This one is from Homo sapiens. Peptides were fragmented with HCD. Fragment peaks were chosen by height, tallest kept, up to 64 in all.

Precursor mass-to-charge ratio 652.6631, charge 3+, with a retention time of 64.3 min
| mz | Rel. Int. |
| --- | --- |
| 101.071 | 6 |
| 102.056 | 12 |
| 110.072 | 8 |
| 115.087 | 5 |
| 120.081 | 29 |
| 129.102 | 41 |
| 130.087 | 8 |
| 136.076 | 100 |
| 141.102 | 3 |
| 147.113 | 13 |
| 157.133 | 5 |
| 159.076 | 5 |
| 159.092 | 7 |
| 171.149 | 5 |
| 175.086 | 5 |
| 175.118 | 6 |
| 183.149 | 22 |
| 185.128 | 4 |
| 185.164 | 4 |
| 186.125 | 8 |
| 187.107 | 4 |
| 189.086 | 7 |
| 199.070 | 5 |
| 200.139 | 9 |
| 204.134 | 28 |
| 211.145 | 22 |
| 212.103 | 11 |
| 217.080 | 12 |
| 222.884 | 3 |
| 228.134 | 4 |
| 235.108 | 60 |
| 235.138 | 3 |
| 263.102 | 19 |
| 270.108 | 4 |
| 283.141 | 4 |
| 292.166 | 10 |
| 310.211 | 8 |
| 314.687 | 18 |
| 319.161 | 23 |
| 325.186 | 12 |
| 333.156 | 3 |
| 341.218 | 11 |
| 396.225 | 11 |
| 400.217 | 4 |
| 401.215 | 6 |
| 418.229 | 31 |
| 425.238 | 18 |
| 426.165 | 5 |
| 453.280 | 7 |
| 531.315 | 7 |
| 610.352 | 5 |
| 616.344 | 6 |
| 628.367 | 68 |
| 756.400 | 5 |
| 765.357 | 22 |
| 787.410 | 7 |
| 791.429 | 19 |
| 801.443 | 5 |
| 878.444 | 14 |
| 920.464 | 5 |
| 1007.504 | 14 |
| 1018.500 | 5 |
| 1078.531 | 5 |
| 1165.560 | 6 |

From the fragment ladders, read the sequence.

Neutral mass 1954.967 Da (precursor m/z 652.6631, 3+).

The y ions, taken from the C-terminus, build up from water plus a proton (19.018):
y1 147.113: +128.095 = K
y2 204.134: +57.021 = G
y3 319.161: +115.027 = D
y4 418.229: +99.068 = V
y5 531.315: +113.086 = L/I
y6 628.367: +97.052 = P
y7 791.429: +163.062 = Y
y8 920.464: +129.035 = E
y9 1007.504: +87.040 = S
From the last y ion to the whole peptide (MH+): 948.47 = residues left unassigned

Take a proton (1.007) as the start and read the b series from the N-terminus:
b2 263.102: +262.095 = possibly D + F, or M + M
b3 426.165: +163.063 = Y
b ion 765.357: +339.192 = residues left unassigned
b ion 878.444: +113.087 = L/I
b ion 1165.560: +287.116 = possibly T + W

The complement of y 1007.504 lies 71.03 from b 878.444: A

These singly charged ions give only part of the sequence: [262.095]Y[339.192]LASEYPLVDGK. L is written for L/I.

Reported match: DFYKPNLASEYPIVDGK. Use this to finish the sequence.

- DF: calculated 262.095, observed 262.095
- KPN: calculated 339.191, observed 339.192
The whole peptide comes to 1954.968 Da, against 1954.967 measured.

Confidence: almost certain
Peaks accounted for:
| m/z | ion |
|---|---|
| 102.056 | Imm-E |
| 120.081 | Imm-F |
| 129.102 | y1-H2O |
| 130.087 | y1-NH3 |
| 136.076 | Imm-Y |
| 147.113 | y1 |
| 157.133 | int LA-CO |
| 159.076 | int AS |
| 183.149 | int PI-CO |
| 185.128 | int LA |
| 186.125 | y2-H2O |
| 187.107 | y2-NH3 |
| 189.086 | int SE-CO |
| 199.070 | int SE-H2O |
| 200.139 | int NL-CO |
| 204.134 | y2 |
| 211.145 | int PI |
| 212.103 | int PN |
| 217.080 | int SE |
| 228.134 | int NL |
| 235.108 | a2 |
| 263.102 | b2 |
| 292.166 | int YK |
| 310.211 | int PIV |
| 314.687 | y6++ |
| 319.161 | y3 |
| 325.186 | int PNL |
| 396.225 | int PNLA |
| 400.217 | y4-H2O |
| 418.229 | y4 |
| 425.238 | int PIVD |
| 426.165 | b3 |
| 453.280 | int KPNL |
| 531.315 | y5 |
| 610.352 | y6-H2O |
| 628.367 | y6 |
| 765.357 | b6 |
| 791.429 | y7 |
| 878.444 | b7 |
| 920.464 | y8 |
| 1007.504 | y9 |
| 1018.500 | b9-H2O |
| 1165.560 | b10 |